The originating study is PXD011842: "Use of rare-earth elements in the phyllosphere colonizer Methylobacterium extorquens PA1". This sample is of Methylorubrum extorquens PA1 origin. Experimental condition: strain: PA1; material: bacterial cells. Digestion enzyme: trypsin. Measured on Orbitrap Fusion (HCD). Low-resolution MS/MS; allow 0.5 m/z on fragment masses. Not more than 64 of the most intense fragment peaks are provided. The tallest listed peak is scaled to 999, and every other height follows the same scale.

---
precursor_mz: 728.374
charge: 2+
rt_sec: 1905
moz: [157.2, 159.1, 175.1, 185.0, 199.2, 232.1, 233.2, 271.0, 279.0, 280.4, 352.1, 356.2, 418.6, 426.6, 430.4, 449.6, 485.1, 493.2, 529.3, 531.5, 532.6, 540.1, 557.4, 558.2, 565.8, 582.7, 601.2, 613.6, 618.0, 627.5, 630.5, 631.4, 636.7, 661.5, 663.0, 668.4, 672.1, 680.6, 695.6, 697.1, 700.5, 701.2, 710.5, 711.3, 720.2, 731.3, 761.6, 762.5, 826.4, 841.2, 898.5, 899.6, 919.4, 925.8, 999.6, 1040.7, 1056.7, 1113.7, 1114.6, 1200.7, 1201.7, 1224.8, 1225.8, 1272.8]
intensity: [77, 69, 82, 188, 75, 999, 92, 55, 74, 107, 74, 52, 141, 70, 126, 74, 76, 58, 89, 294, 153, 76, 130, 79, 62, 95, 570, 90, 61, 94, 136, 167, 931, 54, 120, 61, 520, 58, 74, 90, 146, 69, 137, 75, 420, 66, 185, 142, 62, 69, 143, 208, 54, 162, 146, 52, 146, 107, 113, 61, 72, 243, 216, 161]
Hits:
1. IAASGGTHMVIADGR	99%
Modifications: none
Bond coverage: 13 of 14
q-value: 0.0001
Source protein: Glutamate 5-kinase (proB, A0AAX3WBN0)
Observed mass: 1454.733 Da
Order not fixed by the main ion series: A12-D13
What each peak is:
y1 175.1
y2 232.1
y4 418.6
y5 531.5
y11++ 557.4
y12++ 601.2
y13-H2O++ 627.5
y6 630.5
y13++ 636.7
y14-H2O++ 663.0
y14++ 672.1
b8 695.6
y7 761.6
b9 826.4
y8 898.5
b10 925.8
y9 999.6
y10 1056.7
y11 1113.7
y12 1200.7
b13 1224.8
b13 M+1 1225.8